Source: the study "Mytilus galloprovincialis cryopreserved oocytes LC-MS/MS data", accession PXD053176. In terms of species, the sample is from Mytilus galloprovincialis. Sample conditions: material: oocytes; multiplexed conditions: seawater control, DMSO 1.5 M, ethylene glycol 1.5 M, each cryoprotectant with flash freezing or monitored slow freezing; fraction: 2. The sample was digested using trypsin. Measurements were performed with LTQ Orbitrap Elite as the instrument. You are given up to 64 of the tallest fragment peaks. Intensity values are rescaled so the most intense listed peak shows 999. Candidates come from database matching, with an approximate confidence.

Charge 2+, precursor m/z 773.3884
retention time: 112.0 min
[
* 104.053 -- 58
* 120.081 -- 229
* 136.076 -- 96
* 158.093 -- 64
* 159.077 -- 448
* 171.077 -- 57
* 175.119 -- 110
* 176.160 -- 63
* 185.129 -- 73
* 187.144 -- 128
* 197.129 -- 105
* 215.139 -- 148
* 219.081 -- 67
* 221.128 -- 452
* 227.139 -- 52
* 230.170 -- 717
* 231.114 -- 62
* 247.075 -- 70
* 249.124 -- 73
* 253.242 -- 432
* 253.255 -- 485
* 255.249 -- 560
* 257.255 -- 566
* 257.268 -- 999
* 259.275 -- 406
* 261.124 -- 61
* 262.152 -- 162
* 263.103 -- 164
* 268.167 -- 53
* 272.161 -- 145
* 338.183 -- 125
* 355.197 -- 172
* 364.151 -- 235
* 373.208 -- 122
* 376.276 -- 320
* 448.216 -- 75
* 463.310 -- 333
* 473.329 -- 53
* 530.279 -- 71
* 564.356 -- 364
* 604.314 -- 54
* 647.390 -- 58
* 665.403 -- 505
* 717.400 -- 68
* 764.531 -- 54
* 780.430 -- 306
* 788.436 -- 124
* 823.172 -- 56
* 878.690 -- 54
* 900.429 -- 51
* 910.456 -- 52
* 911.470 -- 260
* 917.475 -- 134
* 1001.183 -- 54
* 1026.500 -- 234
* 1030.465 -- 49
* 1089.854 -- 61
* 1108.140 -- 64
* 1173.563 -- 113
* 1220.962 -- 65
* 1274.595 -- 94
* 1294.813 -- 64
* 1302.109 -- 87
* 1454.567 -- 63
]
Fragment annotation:
376.276,y1 +K[TMT6plex]
463.310,y2 +S
564.356,y3 +T
665.403,y4 +T
780.430,y5 +D
911.470,y6 +M
1026.500,y7 +D
1173.563,y8 +F
159.077,b2 +SA
272.161,b3 +L
373.208,b4 +T
647.390,y4-H2O
355.197,b4-H2O
364.151,int. TFD
104.053,imm(M)
120.081,imm(F)
230.170,intact tag
Proposed sequence: SALTFDMDTTSK[TMT6plex] (99%)
PTMs: a TMT 6/10/11-plex tag on K12 | Chemical formula: C63[13C]4H109N14[15N]O24S | Monoisotopic mass: 1544.7595 Da | Error: +1.8 ppm | Intensity explained: 39% | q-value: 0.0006 | Protein match: VWFD domain-containing protein (MGAL_10B092382A, A0A8B6HNF8) | Species: Mytilus galloprovincialis | Neutral mass: 1544.762 Da | Residues whose order the peaks leave open: S1-A2